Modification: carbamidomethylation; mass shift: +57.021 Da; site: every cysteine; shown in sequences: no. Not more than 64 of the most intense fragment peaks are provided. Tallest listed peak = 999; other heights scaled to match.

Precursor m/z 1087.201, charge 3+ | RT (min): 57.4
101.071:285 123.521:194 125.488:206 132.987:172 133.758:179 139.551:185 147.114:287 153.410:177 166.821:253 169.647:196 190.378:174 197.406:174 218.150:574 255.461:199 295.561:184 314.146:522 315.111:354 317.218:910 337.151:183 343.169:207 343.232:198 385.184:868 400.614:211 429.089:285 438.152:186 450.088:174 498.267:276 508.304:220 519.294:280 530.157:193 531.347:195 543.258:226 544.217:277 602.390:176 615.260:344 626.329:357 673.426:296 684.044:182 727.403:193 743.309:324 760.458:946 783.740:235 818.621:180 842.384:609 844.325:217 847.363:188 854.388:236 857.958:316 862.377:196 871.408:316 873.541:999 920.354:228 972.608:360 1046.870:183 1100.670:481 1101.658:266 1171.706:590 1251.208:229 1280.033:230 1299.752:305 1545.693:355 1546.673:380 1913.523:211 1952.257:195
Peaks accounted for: 101.071 imm. Q, 147.114 y_1, 218.150 y_2, 314.146 int(NQA), 315.111 int(PGC), 317.218 y_3, 531.347 y_5, 544.217 int(PGCTQ), 602.390 y_6, 615.260 int(PGCTQA), 673.426 y_7, 760.458 y_8, 854.388 b_8-NH3, 857.958 y_17++, 871.408 b_8, 873.541 y_9, 972.608 y_10, 1100.670 y_11, 1171.706 y_12, 1299.752 y_13, 1545.693 b_14
Peptide call: [+43.0058]-ANQAIQMACQSLGEPGCTQAQVLSAATIVAK
Chance of being right: 0.90
PTMs: carbamylation on the N-terminus | Intensity explained: 47% | Bond coverage: 14 of 30 | Source protein: Talin-1 (TLN1, Q9Y490) | Location: 1470-1500 | Taxon: Homo sapiens | Neutral mass: 3258.581 Da | Order taken from the database: A1-A8, C9-E14, P15-T18, T27-I28

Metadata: The analysed material came from Homo sapiens. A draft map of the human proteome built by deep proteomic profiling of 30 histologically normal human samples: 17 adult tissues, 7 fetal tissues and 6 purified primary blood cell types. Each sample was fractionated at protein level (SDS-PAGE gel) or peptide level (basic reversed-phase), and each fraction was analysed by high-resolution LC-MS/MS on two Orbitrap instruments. Experimental condition: clinical group: histologically normal; time: adult; material: platelets; extract: SDS-PAGE gel protein fractionation; method: gel fractionation, LTQ Orbitrap Velos; fraction: 35. The protein sample was treated with trypsin for digestion. These are HCD spectra.